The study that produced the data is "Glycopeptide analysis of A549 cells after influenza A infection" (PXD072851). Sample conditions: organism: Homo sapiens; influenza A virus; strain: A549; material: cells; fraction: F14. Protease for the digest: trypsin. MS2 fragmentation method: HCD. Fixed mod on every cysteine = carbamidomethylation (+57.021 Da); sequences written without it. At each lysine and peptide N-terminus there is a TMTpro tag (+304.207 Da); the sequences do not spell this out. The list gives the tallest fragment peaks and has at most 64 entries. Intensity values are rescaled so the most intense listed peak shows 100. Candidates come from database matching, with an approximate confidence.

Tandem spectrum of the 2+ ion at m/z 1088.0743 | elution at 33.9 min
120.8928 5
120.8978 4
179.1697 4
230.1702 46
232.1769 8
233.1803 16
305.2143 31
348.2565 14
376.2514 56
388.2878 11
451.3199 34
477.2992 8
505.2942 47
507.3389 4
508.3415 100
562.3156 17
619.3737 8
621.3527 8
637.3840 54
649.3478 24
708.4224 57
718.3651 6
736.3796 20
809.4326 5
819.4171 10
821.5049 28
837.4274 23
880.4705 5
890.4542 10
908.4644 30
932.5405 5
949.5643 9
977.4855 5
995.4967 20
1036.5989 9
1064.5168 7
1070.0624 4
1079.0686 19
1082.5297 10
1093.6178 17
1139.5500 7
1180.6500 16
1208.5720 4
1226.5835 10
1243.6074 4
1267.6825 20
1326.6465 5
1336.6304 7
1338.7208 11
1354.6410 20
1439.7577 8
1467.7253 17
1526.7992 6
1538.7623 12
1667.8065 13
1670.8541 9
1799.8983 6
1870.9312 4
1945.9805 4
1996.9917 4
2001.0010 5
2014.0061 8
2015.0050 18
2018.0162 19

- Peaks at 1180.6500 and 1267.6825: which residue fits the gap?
  The observed gap, 87.0325, agrees with the residue mass of serine (S), 87.0320.

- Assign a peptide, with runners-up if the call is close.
  1) AEGSSTASSGSQLAEGK - high

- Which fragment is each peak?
  305.2143,intact tag
348.2565,a1
376.2514,b1
451.3199,y1
477.2992,a2
505.2942,b2
508.3415,y2
562.3156,b3
619.3737,y3-18
621.3527,a4
637.3840,y3
649.3478,b4
708.4224,y4
718.3651,b5-18
736.3796,b5
809.4326,a6
819.4171,b6-18
821.5049,y5
837.4274,b6
880.4705,a7
890.4542,b7-18
908.4644,b7
932.5405,y6-17
949.5643,y6
977.4855,b8-18
995.4967,b8
1036.5989,y7
1064.5168,b9-18
1079.0686,p-18^2
1082.5297,b9
1093.6178,y8
1139.5500,b10
1180.6500,y9
1208.5720,b11-18
1226.5835,b11
1267.6825,y10
1326.6465,a12
1336.6304,b12-18
1338.7208,y11
1354.6410,b12
1439.7577,y12
1467.7253,b13
1526.7992,y13
1538.7623,b14
1667.8065,b15
1670.8541,y15
1799.8983,y16

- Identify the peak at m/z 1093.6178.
  The ion y8 gives the peak at m/z 1093.6178; it corresponds to the last 8 residues (GSQLAEGK), charge 1+.